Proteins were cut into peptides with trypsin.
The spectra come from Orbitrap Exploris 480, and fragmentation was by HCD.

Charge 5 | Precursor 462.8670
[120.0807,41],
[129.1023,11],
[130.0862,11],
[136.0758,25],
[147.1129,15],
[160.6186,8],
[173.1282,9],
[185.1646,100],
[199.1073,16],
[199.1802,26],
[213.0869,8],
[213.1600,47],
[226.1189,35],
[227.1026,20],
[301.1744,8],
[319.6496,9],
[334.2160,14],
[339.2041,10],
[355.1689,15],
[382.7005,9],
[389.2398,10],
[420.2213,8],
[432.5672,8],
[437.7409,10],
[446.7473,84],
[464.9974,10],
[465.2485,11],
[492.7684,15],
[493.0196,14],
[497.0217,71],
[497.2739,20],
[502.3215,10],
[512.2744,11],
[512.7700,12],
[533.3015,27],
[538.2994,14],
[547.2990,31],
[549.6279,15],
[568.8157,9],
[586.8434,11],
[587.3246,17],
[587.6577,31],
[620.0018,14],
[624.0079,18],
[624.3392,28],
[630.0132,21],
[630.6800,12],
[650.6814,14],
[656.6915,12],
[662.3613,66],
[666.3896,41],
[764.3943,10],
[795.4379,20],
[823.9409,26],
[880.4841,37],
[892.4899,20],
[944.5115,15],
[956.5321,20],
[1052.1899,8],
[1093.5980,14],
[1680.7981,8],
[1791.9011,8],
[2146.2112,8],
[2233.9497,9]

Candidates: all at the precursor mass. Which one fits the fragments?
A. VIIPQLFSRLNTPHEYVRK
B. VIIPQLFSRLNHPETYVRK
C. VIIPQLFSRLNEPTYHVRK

B
Matched b and y ions by option: 9 for A, 13 for B and 9 for C.

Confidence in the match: confident
Interpreted peaks: 120.08: Imm-F, 129.10: y1-H2O, 130.09: y1-NH3, 136.08: Imm-Y, 147.11: y1, 185.16: a2, 199.11: int(PE-CO), 213.16: b2, 226.12: int(PQ), 227.10: int(PE), 339.20: int(IPQ), 437.74: y7-H2O(2+), 446.75: y7(2+), 549.63: y13(3+), 587.32: y14(3+), 587.66: y14(3+) iso1, 630.01: y15(3+), 662.36: y16(3+), 666.39: y5, 795.44: y6, 823.94: y13(2+), 880.48: y14(2+), 892.49: y7, 944.51: y15(2+)